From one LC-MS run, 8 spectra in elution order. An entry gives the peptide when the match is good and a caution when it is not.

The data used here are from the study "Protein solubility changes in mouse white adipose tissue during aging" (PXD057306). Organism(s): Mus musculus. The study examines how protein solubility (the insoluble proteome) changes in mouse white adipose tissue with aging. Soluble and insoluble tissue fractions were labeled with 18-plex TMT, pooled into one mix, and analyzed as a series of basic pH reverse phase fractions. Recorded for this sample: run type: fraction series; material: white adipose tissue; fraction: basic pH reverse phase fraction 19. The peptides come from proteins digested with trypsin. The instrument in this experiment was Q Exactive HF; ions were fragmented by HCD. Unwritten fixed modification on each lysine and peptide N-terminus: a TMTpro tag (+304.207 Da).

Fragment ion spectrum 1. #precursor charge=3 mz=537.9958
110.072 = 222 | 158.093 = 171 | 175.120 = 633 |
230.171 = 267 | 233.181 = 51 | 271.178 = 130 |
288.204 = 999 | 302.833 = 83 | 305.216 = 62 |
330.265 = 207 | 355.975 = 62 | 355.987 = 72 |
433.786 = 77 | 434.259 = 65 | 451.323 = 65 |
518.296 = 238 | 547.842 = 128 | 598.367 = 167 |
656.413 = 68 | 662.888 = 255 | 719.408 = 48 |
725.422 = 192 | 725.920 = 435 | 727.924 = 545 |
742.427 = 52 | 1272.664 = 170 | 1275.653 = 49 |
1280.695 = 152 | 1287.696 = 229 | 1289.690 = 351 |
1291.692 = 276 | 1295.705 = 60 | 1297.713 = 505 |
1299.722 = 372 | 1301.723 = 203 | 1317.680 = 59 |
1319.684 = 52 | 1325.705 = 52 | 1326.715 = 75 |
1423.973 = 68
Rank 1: EKVETELR
Estimated confidence: firm, 99%
Molecular formula: C58[13C]14H124N14[15N]4O22
Error: +10.3 ppm
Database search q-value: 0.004
Residues whose order the peaks leave open: V3-E4
Annotation:
110.072 = 222 = ? | 158.093 = 171 = y1-NH3+ | 175.120 = 633 = y1+ |
230.171 = 267 = ? | 233.181 = 51 = ? | 271.178 = 130 = y2-NH3+ |
288.204 = 999 = y2+ | 302.833 = 83 = ? | 305.216 = 62 = cleaved tag |
330.265 = 207 = ? | 355.975 = 62 = ? | 355.987 = 72 = ? |
433.786 = 77 = b2++ | 434.259 = 65 = b1+ | 451.323 = 65 = ? |
518.296 = 238 = y4+ | 547.842 = 128 = b4++ | 598.367 = 167 = b5++ |
656.413 = 68 = ? | 662.888 = 255 = b6++ | 719.408 = 48 = ? |
725.422 = 192 = ? | 725.920 = 435 = ? | 727.924 = 545 = ? |
742.427 = 52 = ? | 1272.664 = 170 = ? | 1275.653 = 49 = ? |
1280.695 = 152 = ? | 1287.696 = 229 = ? | 1289.690 = 351 = ? |
1291.692 = 276 = ? | 1295.705 = 60 = ? | 1297.713 = 505 = ? |
1299.722 = 372 = ? | 1301.723 = 203 = ? | 1317.680 = 59 = ? |
1319.684 = 52 = ? | 1325.705 = 52 = ? | 1326.715 = 75 = ? |
1423.973 = 68 = ?

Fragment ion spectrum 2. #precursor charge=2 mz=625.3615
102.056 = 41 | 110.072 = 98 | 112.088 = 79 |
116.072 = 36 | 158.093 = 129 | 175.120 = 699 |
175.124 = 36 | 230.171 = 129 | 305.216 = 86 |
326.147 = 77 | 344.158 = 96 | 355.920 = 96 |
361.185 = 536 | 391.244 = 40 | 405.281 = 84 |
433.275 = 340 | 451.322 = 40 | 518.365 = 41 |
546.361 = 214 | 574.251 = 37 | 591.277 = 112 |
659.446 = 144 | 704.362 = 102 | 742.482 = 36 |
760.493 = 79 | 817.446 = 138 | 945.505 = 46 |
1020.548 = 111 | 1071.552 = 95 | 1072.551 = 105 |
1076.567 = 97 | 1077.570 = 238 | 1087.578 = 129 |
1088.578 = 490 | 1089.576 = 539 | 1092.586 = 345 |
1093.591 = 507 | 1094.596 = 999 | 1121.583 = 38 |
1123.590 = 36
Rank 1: QILTEGER
Estimated confidence: firm, 99%
Molecular formula: C47[13C]7H93N13[15N]2O18
Error: +6.9 ppm
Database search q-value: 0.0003
Residues whose order the peaks leave open: G6-E7
Annotation:
102.056 = 41 = imm(E) | 110.072 = 98 = ? | 112.088 = 79 = imm(R-NH3) |
116.072 = 36 = ? | 158.093 = 129 = y1-NH3+ | 175.120 = 699 = y1+ |
175.124 = 36 = ? | 230.171 = 129 = ? | 305.216 = 86 = cleaved tag |
326.147 = 77 = ? | 344.158 = 96 = y3-NH3+ | 355.920 = 96 = ? |
361.185 = 536 = y3+ | 391.244 = 40 = ? | 405.281 = 84 = a1+ |
433.275 = 340 = b1+ | 451.322 = 40 = ? | 518.365 = 41 = a2+ |
546.361 = 214 = b2+ | 574.251 = 37 = y5-NH3+ | 591.277 = 112 = y5+ |
659.446 = 144 = b3+ | 704.362 = 102 = y6+ | 742.482 = 36 = b4-H2O+ |
760.493 = 79 = b4+ | 817.446 = 138 = y7+ | 945.505 = 46 = ? |
1020.548 = 111 = ? | 1071.552 = 95 = ? | 1072.551 = 105 = ? |
1076.567 = 97 = ? | 1077.570 = 238 = ? | 1087.578 = 129 = ? |
1088.578 = 490 = ? | 1089.576 = 539 = ? | 1092.586 = 345 = ? |
1093.591 = 507 = ? | 1094.596 = 999 = ? | 1121.583 = 38 = ? |
1123.590 = 36 = ?

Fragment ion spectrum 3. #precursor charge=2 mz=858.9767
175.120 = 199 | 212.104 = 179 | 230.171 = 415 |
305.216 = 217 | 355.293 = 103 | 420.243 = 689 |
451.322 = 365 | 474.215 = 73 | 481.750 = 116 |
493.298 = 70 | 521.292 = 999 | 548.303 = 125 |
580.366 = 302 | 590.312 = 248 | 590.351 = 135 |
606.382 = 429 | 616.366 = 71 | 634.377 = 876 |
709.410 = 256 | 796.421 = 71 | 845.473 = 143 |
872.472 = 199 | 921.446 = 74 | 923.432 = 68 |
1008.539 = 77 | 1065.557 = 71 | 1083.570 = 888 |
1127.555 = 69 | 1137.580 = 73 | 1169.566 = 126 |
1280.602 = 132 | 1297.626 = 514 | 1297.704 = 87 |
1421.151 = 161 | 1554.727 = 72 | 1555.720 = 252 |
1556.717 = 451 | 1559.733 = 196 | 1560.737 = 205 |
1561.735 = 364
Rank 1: DTLPNYEEK
Estimated confidence: firm, 99%
Molecular formula: C64[13C]14H123N13[15N]4O25
Error: +9.4 ppm
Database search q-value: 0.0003
Residues whose order the peaks leave open: P4-N5
Annotation:
175.120 = 199 = ? | 212.104 = 179 = internal PN | 230.171 = 415 = ? |
305.216 = 217 = cleaved tag | 355.293 = 103 = ? | 420.243 = 689 = b1+ |
451.322 = 365 = y1+ | 474.215 = 73 = ? | 481.750 = 116 = ? |
493.298 = 70 = a2+ | 521.292 = 999 = b2+ | 548.303 = 125 = ? |
580.366 = 302 = y2+ | 590.312 = 248 = y7-NH3++ | 590.351 = 135 = ? |
606.382 = 429 = a3+ | 616.366 = 71 = b3-H2O+ | 634.377 = 876 = b3+ |
709.410 = 256 = y3+ | 796.421 = 71 = ? | 845.473 = 143 = b5+ |
872.472 = 199 = y4+ | 921.446 = 74 = ? | 923.432 = 68 = ? |
1008.539 = 77 = b6+ | 1065.557 = 71 = y6-H2O+ | 1083.570 = 888 = y6+ |
1127.555 = 69 = ? | 1137.580 = 73 = b7+ | 1169.566 = 126 = ? |
1280.602 = 132 = ? | 1297.626 = 514 = ? | 1297.704 = 87 = y8+ |
1421.151 = 161 = ? | 1554.727 = 72 = ? | 1555.720 = 252 = ? |
1556.717 = 451 = ? | 1559.733 = 196 = ? | 1560.737 = 205 = ? |
1561.735 = 364 = ?

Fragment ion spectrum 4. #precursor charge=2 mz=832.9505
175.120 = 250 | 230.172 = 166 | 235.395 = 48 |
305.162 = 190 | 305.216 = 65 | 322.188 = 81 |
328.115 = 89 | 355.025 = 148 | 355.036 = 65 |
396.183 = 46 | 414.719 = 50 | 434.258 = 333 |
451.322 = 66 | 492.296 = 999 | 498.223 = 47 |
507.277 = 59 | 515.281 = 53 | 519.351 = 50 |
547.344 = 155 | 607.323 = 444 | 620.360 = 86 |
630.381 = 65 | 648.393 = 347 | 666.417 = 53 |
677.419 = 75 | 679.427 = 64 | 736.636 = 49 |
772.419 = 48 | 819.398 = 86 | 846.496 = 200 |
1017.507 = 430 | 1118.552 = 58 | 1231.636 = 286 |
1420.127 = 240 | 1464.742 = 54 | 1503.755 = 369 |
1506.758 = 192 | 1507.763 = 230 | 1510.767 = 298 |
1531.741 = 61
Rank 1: ELTPTPDDAVFR
Estimated confidence: firm, 99%
Molecular formula: C68[13C]7H118N16[15N]2O24
Error: +7.4 ppm
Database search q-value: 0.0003
Residues whose order the peaks leave open: P4-T5, P6-D7, A9-V10
Annotation:
175.120 = 250 = y1+ | 230.172 = 166 = ? | 235.395 = 48 = ? |
305.162 = 190 = y2-NH3+ | 305.216 = 65 = cleaved tag | 322.188 = 81 = y2+ |
328.115 = 89 = internal PDD | 355.025 = 148 = ? | 355.036 = 65 = ? |
396.183 = 46 = ? | 414.719 = 50 = ? | 434.258 = 333 = b1+ |
451.322 = 66 = ? | 492.296 = 999 = y4+ | 498.223 = 47 = internal PDDAV |
507.277 = 59 = ? | 515.281 = 53 = ? | 519.351 = 50 = a2+ |
547.344 = 155 = b2+ | 607.323 = 444 = y5+ | 620.360 = 86 = ? |
630.381 = 65 = b3-H2O+ | 648.393 = 347 = b3+ | 666.417 = 53 = ? |
677.419 = 75 = ? | 679.427 = 64 = ? | 736.636 = 49 = ? |
772.419 = 48 = ? | 819.398 = 86 = y7+ | 846.496 = 200 = b5+ |
1017.507 = 430 = y9+ | 1118.552 = 58 = y10+ | 1231.636 = 286 = y11+ |
1420.127 = 240 = ? | 1464.742 = 54 = ? | 1503.755 = 369 = ? |
1506.758 = 192 = ? | 1507.763 = 230 = ? | 1510.767 = 298 = ? |
1531.741 = 61 = ?

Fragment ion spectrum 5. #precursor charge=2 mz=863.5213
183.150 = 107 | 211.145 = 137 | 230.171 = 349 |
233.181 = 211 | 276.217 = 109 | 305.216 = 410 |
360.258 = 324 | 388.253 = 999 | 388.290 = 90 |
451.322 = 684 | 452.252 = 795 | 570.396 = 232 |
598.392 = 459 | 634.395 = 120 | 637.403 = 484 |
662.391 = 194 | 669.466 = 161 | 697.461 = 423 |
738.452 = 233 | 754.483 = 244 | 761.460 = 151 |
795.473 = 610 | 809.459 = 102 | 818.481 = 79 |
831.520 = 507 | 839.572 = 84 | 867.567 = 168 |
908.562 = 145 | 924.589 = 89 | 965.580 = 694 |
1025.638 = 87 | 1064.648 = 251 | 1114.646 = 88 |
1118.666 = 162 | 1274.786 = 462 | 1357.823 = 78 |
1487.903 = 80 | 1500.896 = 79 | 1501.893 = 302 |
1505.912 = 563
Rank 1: M(ox)PLVGLGTWK
Estimated confidence: tentative, 50%
Lower-ranked matches: M(ox)PIVGLGTWK (tentative, 50%)
The sequence fits with Ile and with Leu.
Annotation for the leading candidate:
183.150 = 107 = internal PL-CO | 211.145 = 137 = internal PL | 230.171 = 349 = ? |
233.181 = 211 = ? | 276.217 = 109 = ? | 305.216 = 410 = cleaved tag |
360.258 = 324 = ? | 388.253 = 999 = ? | 388.290 = 90 = ? |
451.322 = 684 = y1+ | 452.252 = 795 = b1+ | 570.396 = 232 = ? |
598.392 = 459 = b3-CH4SO+ | 634.395 = 120 = a3+ | 637.403 = 484 = y2+ |
662.391 = 194 = b3+ | 669.466 = 161 = ? | 697.461 = 423 = b4-CH4SO+ |
738.452 = 233 = y3+ | 754.483 = 244 = b5-CH4SO+ | 761.460 = 151 = b4+ |
795.473 = 610 = y4+ | 809.459 = 102 = ? | 818.481 = 79 = b5+ |
831.520 = 507 = prec-CH4SO++ | 839.572 = 84 = ? | 867.567 = 168 = b6-CH4SO+ |
908.562 = 145 = y5+ | 924.589 = 89 = b7-CH4SO+ | 965.580 = 694 = y6+ |
1025.638 = 87 = b8-CH4SO+ | 1064.648 = 251 = y7+ | 1114.646 = 88 = ? |
1118.666 = 162 = ? | 1274.786 = 462 = y9+ | 1357.823 = 78 = ? |
1487.903 = 80 = ? | 1500.896 = 79 = ? | 1501.893 = 302 = ? |
1505.912 = 563 = ?

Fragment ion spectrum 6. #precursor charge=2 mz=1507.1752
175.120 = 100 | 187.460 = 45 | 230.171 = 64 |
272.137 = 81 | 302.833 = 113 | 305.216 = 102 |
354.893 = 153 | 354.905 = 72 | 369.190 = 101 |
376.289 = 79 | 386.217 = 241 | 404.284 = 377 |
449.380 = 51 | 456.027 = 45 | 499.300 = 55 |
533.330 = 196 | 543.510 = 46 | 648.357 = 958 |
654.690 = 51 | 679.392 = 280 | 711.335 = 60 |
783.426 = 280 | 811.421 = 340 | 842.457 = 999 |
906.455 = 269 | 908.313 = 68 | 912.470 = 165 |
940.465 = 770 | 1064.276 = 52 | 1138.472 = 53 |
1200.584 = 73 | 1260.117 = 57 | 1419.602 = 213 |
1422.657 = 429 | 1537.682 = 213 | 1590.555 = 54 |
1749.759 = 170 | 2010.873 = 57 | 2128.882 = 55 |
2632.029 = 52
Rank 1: VEDYEPYPDDGMGYGDYPM(ox)LPNR
Estimated confidence: good, 90%
Molecular formula: C127[13C]7H190N28[15N]2O45S2
Error: +8.0 ppm
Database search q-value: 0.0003
Residues whose order the peaks leave open: P6-Y7, P8-D16, Y17-M19, P21-N22
Annotation:
175.120 = 100 = y1+ | 187.460 = 45 = ? | 230.171 = 64 = ? |
272.137 = 81 = y2-NH3+ | 302.833 = 113 = ? | 305.216 = 102 = cleaved tag |
354.893 = 153 = ? | 354.905 = 72 = ? | 369.190 = 101 = y3-NH3+ |
376.289 = 79 = a1+ | 386.217 = 241 = y3+ | 404.284 = 377 = b1+ |
449.380 = 51 = ? | 456.027 = 45 = ? | 499.300 = 55 = y4+ |
533.330 = 196 = b2+ | 543.510 = 46 = ? | 648.357 = 958 = b3+ |
654.690 = 51 = ? | 679.392 = 280 = y6-CH4SO+ | 711.335 = 60 = ? |
783.426 = 280 = a4+ | 811.421 = 340 = b4+ | 842.457 = 999 = y7-CH4SO+ |
906.455 = 269 = y7+ | 908.313 = 68 = ? | 912.470 = 165 = a5+ |
940.465 = 770 = b5+ | 1064.276 = 52 = ? | 1138.472 = 53 = ? |
1200.584 = 73 = b7+ | 1260.117 = 57 = ? | 1419.602 = 213 = ? |
1422.657 = 429 = y13-CH4SO+ | 1537.682 = 213 = y14-CH4SO+ | 1590.555 = 54 = ? |
1749.759 = 170 = y16-CH4SO+ | 2010.873 = 57 = ? | 2128.882 = 55 = ? |
2632.029 = 52 = ?

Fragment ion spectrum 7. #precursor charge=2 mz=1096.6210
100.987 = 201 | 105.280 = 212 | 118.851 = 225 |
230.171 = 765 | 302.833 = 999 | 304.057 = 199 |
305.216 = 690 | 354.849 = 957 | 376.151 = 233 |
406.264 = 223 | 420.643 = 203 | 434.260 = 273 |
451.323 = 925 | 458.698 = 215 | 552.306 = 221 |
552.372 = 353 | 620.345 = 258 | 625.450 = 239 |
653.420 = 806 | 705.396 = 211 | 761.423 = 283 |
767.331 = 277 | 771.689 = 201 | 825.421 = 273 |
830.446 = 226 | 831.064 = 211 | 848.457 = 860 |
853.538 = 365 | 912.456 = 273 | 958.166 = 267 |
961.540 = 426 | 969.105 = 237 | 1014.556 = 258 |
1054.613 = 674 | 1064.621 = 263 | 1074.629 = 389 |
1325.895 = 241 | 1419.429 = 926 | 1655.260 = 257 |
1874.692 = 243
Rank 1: EMM(ox)LSIINSSITTK
Estimated confidence: tentative, 55%
Lower-ranked matches: EM(ox)MLSIINSSITTK (tentative, 40%)
Too few site-determining ions to place the modification firmly.
Annotation for the leading candidate:
100.987 = 201 = ? | 105.280 = 212 = ? | 118.851 = 225 = ? |
230.171 = 765 = ? | 302.833 = 999 = ? | 304.057 = 199 = ? |
305.216 = 690 = cleaved tag | 354.849 = 957 = ? | 376.151 = 233 = ? |
406.264 = 223 = a1+ | 420.643 = 203 = ? | 434.260 = 273 = b1+ |
451.323 = 925 = y1+ | 458.698 = 215 = ? | 552.306 = 221 = ? |
552.372 = 353 = y2+ | 620.345 = 258 = ? | 625.450 = 239 = ? |
653.420 = 806 = y3+ | 705.396 = 211 = ? | 761.423 = 283 = b4-CH4SO+ |
767.331 = 277 = ? | 771.689 = 201 = ? | 825.421 = 273 = b4+ |
830.446 = 226 = ? | 831.064 = 211 = ? | 848.457 = 860 = b5-CH4SO+ |
853.538 = 365 = y5+ | 912.456 = 273 = b5+ | 958.166 = 267 = ? |
961.540 = 426 = b6-CH4SO+ | 969.105 = 237 = ? | 1014.556 = 258 = ? |
1054.613 = 674 = y7+ | 1064.621 = 263 = prec-CH4SO++ | 1074.629 = 389 = b7-CH4SO+ |
1325.895 = 241 = ? | 1419.429 = 926 = ? | 1655.260 = 257 = ? |
1874.692 = 243 = ?

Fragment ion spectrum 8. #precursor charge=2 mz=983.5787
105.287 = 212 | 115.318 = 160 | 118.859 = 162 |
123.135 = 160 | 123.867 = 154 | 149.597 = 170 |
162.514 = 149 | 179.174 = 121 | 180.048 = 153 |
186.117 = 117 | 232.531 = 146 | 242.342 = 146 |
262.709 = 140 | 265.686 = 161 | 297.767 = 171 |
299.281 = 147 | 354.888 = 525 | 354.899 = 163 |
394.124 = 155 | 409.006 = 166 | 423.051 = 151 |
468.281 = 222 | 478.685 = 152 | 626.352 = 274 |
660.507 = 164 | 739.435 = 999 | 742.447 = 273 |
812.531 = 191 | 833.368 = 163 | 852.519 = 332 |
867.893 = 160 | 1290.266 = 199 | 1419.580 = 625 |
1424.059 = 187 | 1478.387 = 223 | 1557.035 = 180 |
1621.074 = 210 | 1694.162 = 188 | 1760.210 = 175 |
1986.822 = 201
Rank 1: YSALIIGMAYGAK
Estimated confidence: good, 90%
Molecular formula: C79[13C]14H150N16[15N]4O23S
Error: +8.8 ppm
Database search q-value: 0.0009
Residues whose order the peaks leave open: S2-A3, I6-A9, Y10-K13
Annotation:
105.287 = 212 = ? | 115.318 = 160 = ? | 118.859 = 162 = ? |
123.135 = 160 = ? | 123.867 = 154 = ? | 149.597 = 170 = ? |
162.514 = 149 = ? | 179.174 = 121 = ? | 180.048 = 153 = ? |
186.117 = 117 = ? | 232.531 = 146 = ? | 242.342 = 146 = ? |
262.709 = 140 = ? | 265.686 = 161 = ? | 297.767 = 171 = ? |
299.281 = 147 = ? | 354.888 = 525 = ? | 354.899 = 163 = ? |
394.124 = 155 = ? | 409.006 = 166 = ? | 423.051 = 151 = ? |
468.281 = 222 = b1+ | 478.685 = 152 = ? | 626.352 = 274 = b3+ |
660.507 = 164 = ? | 739.435 = 999 = b4+ | 742.447 = 273 = y4+ |
812.531 = 191 = ? | 833.368 = 163 = ? | 852.519 = 332 = b5+ |
867.893 = 160 = ? | 1290.266 = 199 = ? | 1419.580 = 625 = ? |
1424.059 = 187 = ? | 1478.387 = 223 = ? | 1557.035 = 180 = ? |
1621.074 = 210 = ? | 1694.162 = 188 = ? | 1760.210 = 175 = ? |
1986.822 = 201 = ?